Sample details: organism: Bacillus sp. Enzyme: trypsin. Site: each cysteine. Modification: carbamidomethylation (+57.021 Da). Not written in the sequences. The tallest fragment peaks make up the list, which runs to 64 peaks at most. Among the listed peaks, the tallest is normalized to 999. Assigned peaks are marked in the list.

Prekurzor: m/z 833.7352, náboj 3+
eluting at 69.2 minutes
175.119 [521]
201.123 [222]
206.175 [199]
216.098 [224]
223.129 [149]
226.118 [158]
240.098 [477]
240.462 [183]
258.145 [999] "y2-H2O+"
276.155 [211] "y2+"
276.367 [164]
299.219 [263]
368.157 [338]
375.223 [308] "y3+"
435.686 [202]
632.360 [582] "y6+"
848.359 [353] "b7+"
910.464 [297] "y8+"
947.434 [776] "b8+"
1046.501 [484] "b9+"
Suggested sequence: AM(+15.99)TYHLDVVSAEQQMFSGLVEK, probability 90%
Modifications: oxidation on M2 | Theoretical neutral mass: 2498.1821 Da | Precursor mass error: +0.6 ppm | Backbone bonds with an ion: 7 of 21 | Measured neutral mass: 2498.184 Da | Order not shown by the fragments: A1-D7, S10-Q14, M15-F16, S17-L19, E21-K22